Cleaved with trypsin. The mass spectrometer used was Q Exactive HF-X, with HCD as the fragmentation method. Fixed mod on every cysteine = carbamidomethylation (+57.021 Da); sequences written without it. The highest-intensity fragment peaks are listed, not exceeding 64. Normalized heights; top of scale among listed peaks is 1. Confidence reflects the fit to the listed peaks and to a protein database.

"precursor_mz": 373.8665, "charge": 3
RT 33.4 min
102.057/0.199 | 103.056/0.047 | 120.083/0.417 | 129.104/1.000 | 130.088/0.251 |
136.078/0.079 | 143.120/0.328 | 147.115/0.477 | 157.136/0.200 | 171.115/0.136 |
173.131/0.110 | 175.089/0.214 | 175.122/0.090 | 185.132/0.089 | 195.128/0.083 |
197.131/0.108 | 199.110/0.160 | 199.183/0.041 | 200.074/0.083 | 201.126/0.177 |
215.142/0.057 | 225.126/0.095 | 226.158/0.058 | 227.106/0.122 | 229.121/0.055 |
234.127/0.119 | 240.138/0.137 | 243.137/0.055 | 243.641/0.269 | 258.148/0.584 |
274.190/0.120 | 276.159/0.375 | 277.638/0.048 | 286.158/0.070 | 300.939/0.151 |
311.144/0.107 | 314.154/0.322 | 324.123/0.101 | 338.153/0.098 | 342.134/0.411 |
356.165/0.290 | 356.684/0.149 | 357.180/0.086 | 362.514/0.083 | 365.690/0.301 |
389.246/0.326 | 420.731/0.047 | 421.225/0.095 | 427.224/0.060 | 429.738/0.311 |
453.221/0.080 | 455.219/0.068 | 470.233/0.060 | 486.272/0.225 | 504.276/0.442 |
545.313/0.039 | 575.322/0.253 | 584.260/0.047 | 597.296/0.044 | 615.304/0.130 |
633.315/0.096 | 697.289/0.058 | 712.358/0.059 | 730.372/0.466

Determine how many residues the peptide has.
The peptide is 9 residues long.

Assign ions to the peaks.
147.12 y1+ +K, 276.16 y2+ +E, 389.25 y3+ +I, 195.13 y3++, 504.28 y4+ +D, 633.32 y5+ +E, 730.37 y6+ +P, 365.69 y6++, 429.74 y7++ +K, 129.10 y1-H2O+, 130.09 y1-NH3+, 258.15 y2-H2O+, 615.30 y5-H2O+, 712.36 y6-H2O+, 356.68 y6-H2O++, 357.18 y6-NH3++, 420.73 y7-H2O++, 421.23 y7-NH3++, 234.13 a2+, 199.11 int. PE-CO, 201.13 int. DI-CO, 215.14 int. IE-CO, 225.13 int. IE-H2O, 226.16 int. KP, 227.11 int. PE, 229.12 int. DI, 243.14 int. IE, 324.12 int. PED-H2O, 342.13 int. PED, 455.22 int. PEDI, 470.23 int. KPED, 102.06 imm(E), 120.08 imm(F)

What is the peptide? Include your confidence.
- NFKPEDIEK | firm, 99%

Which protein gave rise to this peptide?
FAD-dependent oxidoreductase (RAK27_10280, A0AAW9K4C9, Carnobacterium maltaromaticum), residues 60 to 68.

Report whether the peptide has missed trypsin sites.
No site was missed.

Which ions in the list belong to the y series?
y1, y2, y3, y4, y5, y6 and y7.